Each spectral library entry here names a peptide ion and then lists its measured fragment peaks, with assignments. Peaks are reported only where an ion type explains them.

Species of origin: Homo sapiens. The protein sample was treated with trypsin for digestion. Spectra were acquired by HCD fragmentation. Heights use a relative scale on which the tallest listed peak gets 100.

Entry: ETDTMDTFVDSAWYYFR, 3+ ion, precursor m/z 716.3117
159.092 46 W immonium
175.119 17 y1
199.072 11 int. TD-H2O
217.081 15 int. TD
322.185 12 y2
485.249 29 y3
648.313 100 y4
834.391 69 y5
905.421 17 y6
992.468 20 y7
1107.488 90 y8
1206.572 21 y9
Posterior probability: 99%

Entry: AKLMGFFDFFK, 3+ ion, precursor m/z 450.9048
120.082 100 F immonium
129.103 16 y1-H2O
130.087 7 y1-NH3
147.114 11 y1
177.103 4 int. GF-CO
200.140 4 b2
205.098 2 int. GF
217.139 3 int. LM-CO
235.109 10 int. FD-CO
245.134 2 int. LM
263.104 15 int. FD
267.150 7 int. FF-CO
276.173 3 y2-H2O
294.183 20 y2
295.146 2 int. FF
295.216 3 b3-H2O
302.156 3 int. LMG
336.142 2 int. MGF
352.178 1 y5^2
410.172 8 int. FFD
430.253 3 int. KLMG
441.252 15 y3
449.226 2 int. LMGF
501.287 6 b5
556.279 25 y4
630.350 2 b6-H2O
648.355 8 b6
703.348 21 y5
907.444 2 y7
908.452 2 y7 isotope
Posterior probability: 99%

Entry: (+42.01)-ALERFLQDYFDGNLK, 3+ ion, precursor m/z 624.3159
101.071 25 Q immonium
120.081 47 F immonium
129.103 17 y1-H2O
130.086 11 y1-NH3
136.076 100 Y immonium
147.113 15 y1
199.144 74 a2
227.140 12 b2
244.093 13 int. QD
260.196 11 y2
287.100 16 int. DGN
330.181 7 b5^2
374.244 7 y3
431.259 36 y4
450.753 9 b7^2
508.272 10 b8^2
512.290 14 b4
546.288 61 y5
659.352 27 b5
693.357 86 y6
772.442 57 b6
822.900 69 y13^2
856.419 24 y7
879.445 23 y14^2
971.446 46 y8
1015.522 74 b8
Posterior probability: 99%